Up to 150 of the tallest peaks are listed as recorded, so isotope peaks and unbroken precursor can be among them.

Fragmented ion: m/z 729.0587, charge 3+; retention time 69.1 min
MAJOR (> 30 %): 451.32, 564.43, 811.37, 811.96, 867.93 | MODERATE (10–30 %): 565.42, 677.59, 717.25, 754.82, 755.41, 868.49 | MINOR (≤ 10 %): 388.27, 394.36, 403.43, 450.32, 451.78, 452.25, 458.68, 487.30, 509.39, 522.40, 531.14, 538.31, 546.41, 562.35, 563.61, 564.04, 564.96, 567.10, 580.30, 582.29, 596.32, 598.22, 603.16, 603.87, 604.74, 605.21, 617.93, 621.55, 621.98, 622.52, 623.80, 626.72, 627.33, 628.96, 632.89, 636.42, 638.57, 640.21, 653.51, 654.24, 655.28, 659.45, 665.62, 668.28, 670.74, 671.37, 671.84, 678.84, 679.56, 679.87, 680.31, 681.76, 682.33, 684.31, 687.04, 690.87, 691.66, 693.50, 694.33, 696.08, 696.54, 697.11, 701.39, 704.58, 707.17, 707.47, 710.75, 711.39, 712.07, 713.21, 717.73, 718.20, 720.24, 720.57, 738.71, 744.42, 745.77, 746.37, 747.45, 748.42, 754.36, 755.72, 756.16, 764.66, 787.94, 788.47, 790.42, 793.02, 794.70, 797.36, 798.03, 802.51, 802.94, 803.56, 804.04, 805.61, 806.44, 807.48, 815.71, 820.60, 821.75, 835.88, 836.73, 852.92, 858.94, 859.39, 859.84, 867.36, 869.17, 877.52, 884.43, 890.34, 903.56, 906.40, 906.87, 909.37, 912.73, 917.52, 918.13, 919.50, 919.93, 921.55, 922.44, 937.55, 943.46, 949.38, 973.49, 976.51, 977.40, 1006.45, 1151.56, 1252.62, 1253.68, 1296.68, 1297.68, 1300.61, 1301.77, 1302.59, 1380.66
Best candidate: [Acetyl]-MEADK[TMTpro]DDTQQILK[TMTpro]
Conf.: 0.99
Alternative assignments: nothing close
Modified residues: acetylation on the N-terminus, a TMTpro tag on K5 and a TMTpro tag on K13 | Calculated mass: 2184.1593 Da | Backbone bonds with an ion: 8 of 12 | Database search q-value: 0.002 | From protein: N-myc-interactor (NMI, Q13287) | Residues: 1-13 | Observed mass: 2184.154 Da
Labelled peaks: y1 = 451.32; y2 = 564.43; y12^3 = 671.84; y3 = 677.59; b9^2 = 690.87; b10^2 = 754.82; y4 = 805.61; y4+i = 806.44; b11^2 = 811.37; b12^2 = 867.93; b5 = 921.55; b5+i = 922.44; b7 = 1151.56; b8 = 1252.62; b8+i = 1253.68; b9 = 1380.66

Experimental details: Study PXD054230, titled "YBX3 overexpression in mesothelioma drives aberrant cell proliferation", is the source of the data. The sample material stems from Homo sapiens. Sample details: material: cultured cells; mixed conditions: mesothelioma patient-derived cell lines 7T, 8T, 13T and healthy primary control cells. Digestion enzyme: trypsin. Precursors were fragmented using CID; instrument: Orbitrap Fusion Lumos. Fragment m/z values are accurate only to about 0.5.